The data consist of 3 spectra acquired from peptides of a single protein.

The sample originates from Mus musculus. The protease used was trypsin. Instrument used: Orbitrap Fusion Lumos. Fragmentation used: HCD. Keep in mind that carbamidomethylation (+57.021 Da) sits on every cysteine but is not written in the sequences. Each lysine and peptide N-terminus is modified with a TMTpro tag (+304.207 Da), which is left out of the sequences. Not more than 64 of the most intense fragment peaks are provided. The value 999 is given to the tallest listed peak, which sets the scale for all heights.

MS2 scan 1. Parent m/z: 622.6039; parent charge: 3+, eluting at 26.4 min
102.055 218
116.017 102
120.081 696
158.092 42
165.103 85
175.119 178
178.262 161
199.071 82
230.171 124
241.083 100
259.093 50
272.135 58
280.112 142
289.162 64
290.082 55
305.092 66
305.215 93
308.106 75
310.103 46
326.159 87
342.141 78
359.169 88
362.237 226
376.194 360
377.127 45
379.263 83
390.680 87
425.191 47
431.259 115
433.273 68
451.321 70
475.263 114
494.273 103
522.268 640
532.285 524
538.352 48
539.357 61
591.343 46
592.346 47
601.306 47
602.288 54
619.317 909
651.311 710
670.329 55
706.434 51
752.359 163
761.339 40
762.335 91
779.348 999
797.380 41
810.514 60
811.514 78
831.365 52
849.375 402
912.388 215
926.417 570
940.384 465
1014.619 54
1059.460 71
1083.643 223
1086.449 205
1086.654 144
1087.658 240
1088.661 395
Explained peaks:
102.055 → Imm-E
120.081 → Imm-F
158.092 → y1-NH3
175.119 → y1
241.083 → EE-H2O internal
259.093 → EE internal
272.135 → y2-NH3
280.112 → CF-CO internal
289.162 → y2
290.082 → CE internal
305.092 → CSG internal
305.215 → cleaved tag
308.106 → CF internal
359.169 → y3-NH3
362.237 → b1
376.194 → y3
475.263 → y4
494.273 → a2
522.268 → b2
532.285 → y5
601.306 → y6-H2O
602.288 → y6-NH3
619.317 → y6
651.311 → b3
761.339 → y7-H2O
779.348 → y7
912.388 → a5
926.417 → y8
940.384 → b5
1086.449 → y9
Call: GCEECFCSGVSNR (prob. 0.99)

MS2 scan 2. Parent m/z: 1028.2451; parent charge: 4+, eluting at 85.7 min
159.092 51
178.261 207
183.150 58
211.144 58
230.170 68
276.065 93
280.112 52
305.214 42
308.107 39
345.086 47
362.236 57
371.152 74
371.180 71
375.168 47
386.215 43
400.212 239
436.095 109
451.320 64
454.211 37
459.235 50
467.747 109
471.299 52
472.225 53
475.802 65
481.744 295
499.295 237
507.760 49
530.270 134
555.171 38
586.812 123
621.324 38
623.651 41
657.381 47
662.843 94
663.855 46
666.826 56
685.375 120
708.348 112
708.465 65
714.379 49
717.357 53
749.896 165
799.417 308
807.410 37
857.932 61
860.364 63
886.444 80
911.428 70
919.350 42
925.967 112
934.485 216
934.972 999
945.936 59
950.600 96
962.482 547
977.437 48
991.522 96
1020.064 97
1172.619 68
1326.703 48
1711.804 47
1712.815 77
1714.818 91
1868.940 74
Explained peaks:
159.092 → Imm-W
183.150 → PL-CO internal
211.144 → PL internal
276.065 → CD internal
280.112 → CF-CO internal
305.214 → cleaved tag
308.107 → CF internal
362.236 → b1
375.168 → NYP internal
400.212 → b4^2
436.095 → CDC internal
451.320 → y1
471.299 → a2
472.225 → PLCT internal
475.802 → y5^2
481.744 → b5^2
499.295 → b2
530.270 → b6^2
586.812 → b7^2
623.651 → y14^3
657.381 → a3
663.855 → y8^2
666.826 → b8^2
685.375 → b3
708.348 → b9-H2O^2
708.465 → y3
714.379 → y9^2
717.357 → b9^2
749.896 → y10^2
799.417 → b4
807.410 → y11^2
857.932 → y12^2
886.444 → y13^2
911.428 → b12^2
925.967 → y14-H2O^2
934.485 → a5
934.972 → y14^2
950.600 → y5
962.482 → b5
991.522 → y15^2
1172.619 → b7
1326.703 → y8
1868.940 → y14
Call: GHWNYPLCTLCDCFLPGTDATTCDLETRK (prob. 0.99)

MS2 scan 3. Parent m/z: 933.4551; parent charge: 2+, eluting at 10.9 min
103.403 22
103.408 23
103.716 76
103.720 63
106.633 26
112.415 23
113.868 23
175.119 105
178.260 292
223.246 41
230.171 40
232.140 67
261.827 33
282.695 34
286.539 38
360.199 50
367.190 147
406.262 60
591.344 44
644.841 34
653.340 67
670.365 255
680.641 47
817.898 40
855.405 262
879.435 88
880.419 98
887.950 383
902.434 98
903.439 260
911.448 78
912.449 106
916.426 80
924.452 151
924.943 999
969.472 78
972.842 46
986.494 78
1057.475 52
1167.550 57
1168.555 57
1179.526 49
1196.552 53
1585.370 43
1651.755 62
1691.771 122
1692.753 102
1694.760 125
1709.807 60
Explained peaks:
175.119 → y1
232.140 → y2
360.199 → y3
406.262 → b1
591.344 → b3
653.340 → y6-NH3
670.365 → y6
817.898 → b11^2
880.419 → b5
924.452 → precursor-H2O^2
924.943 → precursor-NH3^2
969.472 → y8-NH3
986.494 → y8
1168.555 → a7
1179.526 → b7-NH3
1196.552 → b7
1691.771 → b12
Call: TGQCECRPNVQGR (prob. 0.99)

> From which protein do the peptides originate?
Laminin subunit alpha-2 (Lama2, Q60675).